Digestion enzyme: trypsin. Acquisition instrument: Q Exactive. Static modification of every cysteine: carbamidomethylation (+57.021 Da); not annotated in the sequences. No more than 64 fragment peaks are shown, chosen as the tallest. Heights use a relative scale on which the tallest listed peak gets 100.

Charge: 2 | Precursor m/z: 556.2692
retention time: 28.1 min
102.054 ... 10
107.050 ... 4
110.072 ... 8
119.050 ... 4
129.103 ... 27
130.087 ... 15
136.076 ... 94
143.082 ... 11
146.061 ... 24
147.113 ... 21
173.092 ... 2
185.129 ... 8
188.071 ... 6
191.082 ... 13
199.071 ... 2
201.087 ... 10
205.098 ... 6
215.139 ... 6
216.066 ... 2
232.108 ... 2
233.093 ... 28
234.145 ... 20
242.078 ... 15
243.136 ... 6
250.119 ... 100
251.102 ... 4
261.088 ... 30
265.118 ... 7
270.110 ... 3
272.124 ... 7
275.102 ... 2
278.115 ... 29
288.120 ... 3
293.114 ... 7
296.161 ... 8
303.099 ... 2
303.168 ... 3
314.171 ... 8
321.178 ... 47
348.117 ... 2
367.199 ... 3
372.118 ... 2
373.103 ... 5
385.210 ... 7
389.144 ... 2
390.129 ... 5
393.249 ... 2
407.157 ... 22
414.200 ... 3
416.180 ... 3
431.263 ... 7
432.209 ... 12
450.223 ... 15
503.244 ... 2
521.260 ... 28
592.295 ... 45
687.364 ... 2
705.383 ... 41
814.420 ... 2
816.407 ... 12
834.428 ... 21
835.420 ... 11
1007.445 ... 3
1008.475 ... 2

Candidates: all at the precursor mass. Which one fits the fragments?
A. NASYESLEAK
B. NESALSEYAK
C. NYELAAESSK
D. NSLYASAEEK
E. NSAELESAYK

Candidate C: NYELAAESSK. Matched b and y ions per candidate: 1 for A, 1 for B, 10 for C, 1 for D and 1 for E.

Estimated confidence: 99%
Labelled peaks:
102.054 → imm. E
129.103 → y1-H2O
130.087 → y1-NH3
136.076 → imm. Y
143.082 → int(AA)
147.113 → y1
173.092 → int(AE-CO)
185.129 → int(LA)
201.087 → int(AE)
215.139 → int(EL-CO)
234.145 → y2
243.136 → int(EL)
250.119 → a2
261.088 → b2-NH3
265.118 → int(YE-CO)
270.110 → int(AES-H2O)
272.124 → int(AAE)
275.102 → int(YE-H2O)
278.115 → b2
288.120 → int(AES)
293.114 → int(YE)
296.161 → int(ELA-H2O)
303.168 → y3-H2O
314.171 → int(ELA)
321.178 → y3
385.210 → int(ELAA)
389.144 → b3-H2O
390.129 → b3-NH3
407.157 → b3
432.209 → y4-H2O
450.223 → y4
503.244 → y5-H2O
521.260 → y5
592.295 → y6
687.364 → y7-H2O
705.383 → y7
816.407 → y8-H2O
834.428 → y8